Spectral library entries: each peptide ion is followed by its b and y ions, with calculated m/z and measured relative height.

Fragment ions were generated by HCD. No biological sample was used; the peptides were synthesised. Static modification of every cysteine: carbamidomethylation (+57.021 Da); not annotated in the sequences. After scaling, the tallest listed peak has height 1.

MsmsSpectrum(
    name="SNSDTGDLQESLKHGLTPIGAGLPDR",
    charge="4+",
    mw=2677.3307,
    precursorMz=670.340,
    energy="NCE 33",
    masses=np.array([175.119,194.103,202.082,250.645,289.114,290.146,314.674,387.199,399.727,404.141,448.253,498.777,500.283,505.189,557.304,628.341,630.346,652.359,668.041,677.237,684.340,685.363,706.383,716.407,725.390,759.073,772.949,790.321,797.415,798.447,816.465,826.426,841.903,880.986,892.427,895.500,945.016,996.547,1001.558,1059.071,1087.582,1090.035,1109.631,1166.653,1303.712]),
    heights=np.array([0.22,0.07,0.42,0.01,0.07,0.02,0.01,0.59,0.01,0.05,0.29,0.05,0.07,0.02,0.42,0.14,0.01,0.05,0.01,0.03,0.01,1.00,0.01,0.02,0.02,0.03,0.01,0.01,0.03,0.14,0.05,0.05,0.01,0.05,0.02,0.31,0.04,0.05,0.03,0.01,0.02,0.01,0.01,0.04,0.02]),
    ion=["y1","y3++","b2","y4++","b3","y2","y6++","y3","y8++","b4","y9++","y10++","y4","b5","y5","y6","y18+++","y13++","y19+++","b7","b20+++","y7","y20+++","y14++","y21+++","y22+++","y15++","b8","y23+++","y8","y16++","y24+++","b16++","y17++","b17++","y9","y18++","y10","y19++","y20++","y21++","b22++","y11","y12","y13"]
)

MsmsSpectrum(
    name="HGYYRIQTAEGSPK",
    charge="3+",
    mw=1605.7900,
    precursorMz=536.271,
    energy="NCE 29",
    masses=np.array([147.113,195.088,244.166,331.198,339.161,358.151,388.219,459.733,510.257,517.262,521.214,543.799,545.775,588.299,610.296,625.330,638.807,677.315,682.323,689.346,706.862,730.849,735.373,790.399,918.458,930.489,1090.543,1276.607]),
    heights=np.array([0.09,0.21,0.45,0.03,0.03,0.05,0.08,0.04,0.07,0.02,0.01,0.01,0.12,0.03,0.25,0.07,0.38,0.01,0.58,0.06,0.26,0.03,1.00,0.01,0.02,0.01,0.01,0.01]),
    ion=["y1","b2","y2","y3","b5++","b3","y4","b7++","b8++","y5","b4","y10++","b9++","y6","b10++","y11++","b11++","b5","b12++","y7","y12++","b13++","y13++","b6","b7","y9","b9","b11"]
)

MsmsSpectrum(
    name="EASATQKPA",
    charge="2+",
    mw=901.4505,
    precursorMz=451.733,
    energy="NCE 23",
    masses=np.array([187.108,201.087,272.658,288.119,315.203,351.693,443.261,544.309,588.262,615.346,702.378]),
    heights=np.array([1.00,0.26,0.10,0.10,0.45,0.14,0.34,0.89,0.09,0.34,0.61]),
    ion=["y2","b2","y5++","b3","y3","y7++","y4","y5","b6","y6","y7"]
)

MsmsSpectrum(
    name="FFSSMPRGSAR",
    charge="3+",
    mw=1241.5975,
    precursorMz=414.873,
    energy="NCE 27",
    masses=np.array([175.119,246.156,273.659,295.144,322.185,382.176,387.706,390.210,431.222,474.738,546.311,548.272,643.363]),
    heights=np.array([0.02,0.01,0.01,0.03,0.02,0.01,0.01,0.01,0.07,1.00,0.01,0.41,0.01]),
    ion=["y1","y2","y5++","b2","y6++","b3","y7++","y4","y8++","y9++","y5","y10++","y6"]
)

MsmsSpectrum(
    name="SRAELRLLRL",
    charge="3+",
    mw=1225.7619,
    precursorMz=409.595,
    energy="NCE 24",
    masses=np.array([132.102,222.614,244.140,257.689,279.156,288.203,315.178,335.740,357.206,392.282,401.287,413.748,444.220,456.803,470.290,492.322,514.371]),
    heights=np.array([0.02,0.01,0.01,0.01,0.01,0.01,0.01,0.12,0.05,1.00,0.03,0.01,0.41,0.01,0.02,0.07,0.04]),
    ion=["y1","b4++","b2","y4++","b5++","y2","b3","y5++","b6++","y6++","y3","b7++","b4","y7++","b8++","y8++","y4"]
)

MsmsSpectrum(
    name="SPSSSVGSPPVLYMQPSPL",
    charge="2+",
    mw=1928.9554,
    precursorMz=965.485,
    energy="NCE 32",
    masses=np.array([185.092,229.155,272.124,316.187,359.156,413.239,446.188,541.298,545.257,602.278,672.339,689.310,835.402,883.416,982.484,1095.568,1241.660,1258.631,1389.672]),
    heights=np.array([0.05,1.00,0.01,0.08,0.01,0.29,0.01,0.03,0.01,0.01,0.01,0.06,0.01,0.01,0.08,0.10,0.12,0.05,0.02]),
    ion=["b2","y2","b3","y3","b4","y4","b5","y5","b6","b7","y6","b8","y7","b10","b11","b12","y11","b13","b14"]
)

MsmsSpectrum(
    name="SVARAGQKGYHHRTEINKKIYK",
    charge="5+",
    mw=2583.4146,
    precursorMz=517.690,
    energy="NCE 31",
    masses=np.array([147.113,187.108,243.145,258.145,276.181,310.176,340.229,397.250,414.246,423.260,428.243,453.792,477.281,483.592,509.775,522.967,542.305,551.355,560.289,577.321,578.305,596.329,597.984,635.998,639.027,670.363,678.696,715.417,721.395,724.399,776.433,783.947,798.458,893.989]),
    heights=np.array([0.20,0.16,0.02,0.01,0.04,0.19,0.01,0.01,0.02,0.12,0.04,0.02,0.03,0.01,0.02,0.06,0.06,0.06,0.09,0.04,0.08,1.00,0.04,0.09,0.06,0.10,0.08,0.08,0.02,0.02,0.02,0.04,0.03,0.02]),
    ion=["y1","b2","b5++","b3","y4++","y2","y5++","y6++","b4","y3","b9++","y7++","y11+++","b13+++","b10++","y12+++","b6","y4","b15+++","y13+++","b11++","y14+++","b16+++","b17+++","y15+++","b7","b18+++","y11++","b19+++","y18+++","y19+++","y12++","b8","y14++"]
)

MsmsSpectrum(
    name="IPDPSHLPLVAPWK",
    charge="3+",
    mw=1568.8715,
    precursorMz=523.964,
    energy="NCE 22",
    masses=np.array([147.113,211.144,251.145,300.679,324.161,326.171,333.192,380.703,405.747,429.229,430.245,462.289,485.771,501.282,530.819,535.306,570.824,574.335,600.350,622.861,647.315,680.375,712.390,713.434,728.901,760.399,810.487,857.452,923.571,970.536,1060.630,1069.604,1140.641]),
    heights=np.array([0.02,0.09,0.01,0.01,0.19,0.03,0.01,0.39,1.00,0.05,0.06,0.08,0.07,0.07,0.01,0.03,0.02,0.01,0.10,0.27,0.30,0.31,0.01,0.04,0.98,0.36,0.47,0.01,0.01,0.01,0.01,0.01,0.01]),
    ion=["y1","b2","y4++","y5++","b6++","b3","y2","b7++","y7++","b8++","y3","y8++","b9++","y4","y9++","b10++","b11++","y10++","y5","y11++","b6","y12++","b13++","y6","y13++","b7","y7","b8","y8","b9","y9","b10","b11"]
)

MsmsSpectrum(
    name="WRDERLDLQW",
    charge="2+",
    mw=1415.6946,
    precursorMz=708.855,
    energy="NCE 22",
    masses=np.array([205.097,446.240,458.215,486.238,542.780,587.257,606.810,615.815,830.452,959.495,971.469,1074.521,1212.612]),
    heights=np.array([0.21,0.09,0.46,1.00,0.12,0.11,0.46,0.56,0.07,0.48,0.15,0.11,0.06]),
    ion=["y1","y3","b3","b7++","b8++","b4","b9++","y9++","y6","y7","b7","y8","b9"]
)